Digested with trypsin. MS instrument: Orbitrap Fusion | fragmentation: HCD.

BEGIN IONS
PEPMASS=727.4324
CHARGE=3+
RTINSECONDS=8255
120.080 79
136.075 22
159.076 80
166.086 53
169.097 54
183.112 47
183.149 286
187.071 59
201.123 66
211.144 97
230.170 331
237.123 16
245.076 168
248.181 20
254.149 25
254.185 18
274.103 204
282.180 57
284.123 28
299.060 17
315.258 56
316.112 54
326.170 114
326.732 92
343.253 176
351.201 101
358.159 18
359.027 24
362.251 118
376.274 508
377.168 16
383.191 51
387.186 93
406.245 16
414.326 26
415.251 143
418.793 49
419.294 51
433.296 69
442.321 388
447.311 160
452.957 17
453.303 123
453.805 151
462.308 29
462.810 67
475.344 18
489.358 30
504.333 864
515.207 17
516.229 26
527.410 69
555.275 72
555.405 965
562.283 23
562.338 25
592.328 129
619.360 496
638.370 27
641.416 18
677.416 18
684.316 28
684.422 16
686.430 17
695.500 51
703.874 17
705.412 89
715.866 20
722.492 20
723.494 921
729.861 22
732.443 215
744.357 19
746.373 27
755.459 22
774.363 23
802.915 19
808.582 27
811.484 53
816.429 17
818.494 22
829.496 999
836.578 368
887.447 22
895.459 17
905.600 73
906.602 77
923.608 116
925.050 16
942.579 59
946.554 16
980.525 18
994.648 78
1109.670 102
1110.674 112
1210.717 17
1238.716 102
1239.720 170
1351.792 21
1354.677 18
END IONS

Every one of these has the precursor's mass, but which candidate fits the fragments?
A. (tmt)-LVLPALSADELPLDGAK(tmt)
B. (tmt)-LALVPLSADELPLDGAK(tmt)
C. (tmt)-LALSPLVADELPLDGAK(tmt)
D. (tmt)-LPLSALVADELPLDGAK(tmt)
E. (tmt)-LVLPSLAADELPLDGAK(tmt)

Option A. Counting the matched b and y ions gives 18 for A, 16 for B, 14 for C, 14 for D and 16 for E.

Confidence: very high
Marked peaks: [(376.27, "y1"), (447.31, "y2"), (504.33, "y3"), (619.36, "y4"), (732.44, "y5"), (829.50, "y6"), (415.25, "y6^2"), (942.58, "y7"), (343.25, "b1"), (442.32, "b2"), (555.41, "b3"), (723.49, "b5"), (836.58, "b6"), (923.61, "b7"), (994.65, "b8"), (1109.67, "b9"), (1238.72, "b10"), (1351.79, "b11"), (811.48, "y6-H2O"), (406.25, "y6-H2O^2"), (905.60, "b7-H2O"), (315.26, "a1"), (414.33, "a2"), (527.41, "a3"), (695.50, "a5"), (808.58, "a6"), (1210.72, "a10"), (159.08, "int SA"), (169.10, "int PA"), (183.11, "int LS-H2O"), (183.15, "int LP-CO"), (187.07, "int AD"), (201.12, "int LS"), (211.14, "int LP"), (245.08, "int DE"), (274.10, "int SAD"), (282.18, "int LPA"), (316.11, "int ADE"), (326.17, "int PLD"), (358.16, "int DEL"), (383.19, "int PLDG"), (387.19, "int LSAD"), (555.28, "int PALSAD"), (230.17, "cleaved tag"), (906.60, "b7-H2O iso1"), (1110.67, "b9 iso1")]